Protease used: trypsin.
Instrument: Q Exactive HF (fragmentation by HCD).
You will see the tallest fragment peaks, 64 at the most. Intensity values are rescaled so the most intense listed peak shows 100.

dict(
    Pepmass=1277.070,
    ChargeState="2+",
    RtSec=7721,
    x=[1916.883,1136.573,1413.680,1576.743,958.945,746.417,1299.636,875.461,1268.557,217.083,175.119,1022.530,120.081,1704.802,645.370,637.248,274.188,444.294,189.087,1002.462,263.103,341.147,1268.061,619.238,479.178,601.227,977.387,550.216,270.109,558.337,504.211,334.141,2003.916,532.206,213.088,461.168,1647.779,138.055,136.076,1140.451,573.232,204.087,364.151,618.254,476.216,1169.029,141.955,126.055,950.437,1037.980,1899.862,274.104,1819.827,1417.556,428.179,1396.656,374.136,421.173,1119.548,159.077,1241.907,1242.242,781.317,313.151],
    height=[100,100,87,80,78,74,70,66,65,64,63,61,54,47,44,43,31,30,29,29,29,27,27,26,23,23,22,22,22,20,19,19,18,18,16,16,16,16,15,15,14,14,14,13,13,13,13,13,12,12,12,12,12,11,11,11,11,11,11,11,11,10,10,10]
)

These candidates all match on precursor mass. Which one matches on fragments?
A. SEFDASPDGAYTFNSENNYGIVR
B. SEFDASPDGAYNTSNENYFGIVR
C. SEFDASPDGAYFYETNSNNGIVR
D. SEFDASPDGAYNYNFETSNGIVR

The answer is SEFDASPDGAYNYNFETSNGIVR, option D. Series b and y, matched ions: 21 for A, 22 for B, 22 for C and 29 for D.

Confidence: 99%
Fragment assignments:
- y1+, 175.119
- y2+, 274.188
- y4+, 444.294
- y5+, 558.337
- y6+, 645.370
- y7+, 746.417
- y8+, 875.461
- y9+, 1022.530
- y10+, 1136.573
- y11+, 1299.636
- y12+, 1413.680
- y13+, 1576.743
- y14+, 1647.779
- y15+, 1704.802
- y16+, 1819.827
- y17+, 1916.883
- y17++, 958.945
- y18+, 2003.916
- y18++, 1002.462
- y19++, 1037.980
- y21++, 1169.029
- b2+, 217.083
- b3+, 364.151
- b4+, 479.178
- b5+, 550.216
- b6+, 637.248
- b10+, 977.387
- b11+, 1140.451
- b13+, 1417.556
- y10-NH3+, 1119.548
- y12-NH3+, 1396.656
- y17-NH3+, 1899.862
- y17-NH3++, 950.437
- b4-H2O+, 461.168
- b5-H2O+, 532.206
- b6-H2O+, 619.238
- a2+, 189.087
- parent-H2O++, 1268.061
- parent-NH3++, 1268.557
- int AS, 159.077
- int PD, 213.088
- int FD, 263.103
- int PDG, 270.109
- int DAS, 274.104
- int FDA, 334.141
- int PDGA, 341.147
- int FDAS, 421.173
- int PDGAY, 504.211
- int PDGAYN, 618.254
- imm(F), 120.081
- imm(Y), 136.076